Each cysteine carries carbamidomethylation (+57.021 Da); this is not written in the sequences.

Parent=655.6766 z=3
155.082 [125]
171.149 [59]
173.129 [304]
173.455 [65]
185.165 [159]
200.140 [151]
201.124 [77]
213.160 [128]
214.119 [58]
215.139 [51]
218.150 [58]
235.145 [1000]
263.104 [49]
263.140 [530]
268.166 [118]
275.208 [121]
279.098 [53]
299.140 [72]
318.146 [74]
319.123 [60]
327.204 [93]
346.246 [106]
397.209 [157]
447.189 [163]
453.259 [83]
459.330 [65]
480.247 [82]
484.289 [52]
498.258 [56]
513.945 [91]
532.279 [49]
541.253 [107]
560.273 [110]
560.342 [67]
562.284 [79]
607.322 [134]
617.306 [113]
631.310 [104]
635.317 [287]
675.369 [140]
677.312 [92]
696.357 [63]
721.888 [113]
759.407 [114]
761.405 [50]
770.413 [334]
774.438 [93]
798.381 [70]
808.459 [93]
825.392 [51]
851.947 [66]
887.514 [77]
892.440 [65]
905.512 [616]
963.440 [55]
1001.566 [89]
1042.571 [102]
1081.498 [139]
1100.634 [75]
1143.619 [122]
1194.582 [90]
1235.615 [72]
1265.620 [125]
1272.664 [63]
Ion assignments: 235.15 (a2), 905.51 (y8), 263.14 (b2), 770.41 (y14++), 635.32 (int. PGLETH), 447.19 (int. PGYE), 397.21 (int. PGLE), 200.14 (int. AK), 155.08 (int. PG), 1143.62 (y10), 275.21 (y2), 268.17 (int. PGL), 721.89 (y13++), 560.27 (int. PGYEI), 346.25 (y3), 631.31 (int. PGYEIA), 1042.57 (y9), 808.46 (y7), 513.95 (y14+++), 453.26 (y8++), 318.15 (int. YPG), 851.95 (y15++), 459.33 (y4), 1272.66 (y11), 498.26 (int. PGLET), 761.41 (y14-H2O++)
Top candidate: VYYPGLETHPGYEIAKK
Chance of being right: 0.99
Also possible: none
Chemical formula: C93H137N21O26
Monoisotopic mass: 1964.0044 Da
Bond coverage: 11 of 16
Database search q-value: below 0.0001
From protein: L-methionine gamma-lyase (FN1419, Q8RDT4)
Residues: 287-303
Protein's organism: Fusobacterium nucleatum
Neutral mass: 1964.008 Da
Order not shown by the fragments: V1-Y2, G5-L6, G11-E13

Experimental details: Organism(s): Fusobacterium nucleatum subsp. nucleatum ATCC 23726. Conditions of this sample: strain: ATCC 23726; material: cells; genome: NZ_CP028109.1. Protein digestion was performed with trypsin. Setup: Orbitrap Fusion, HCD.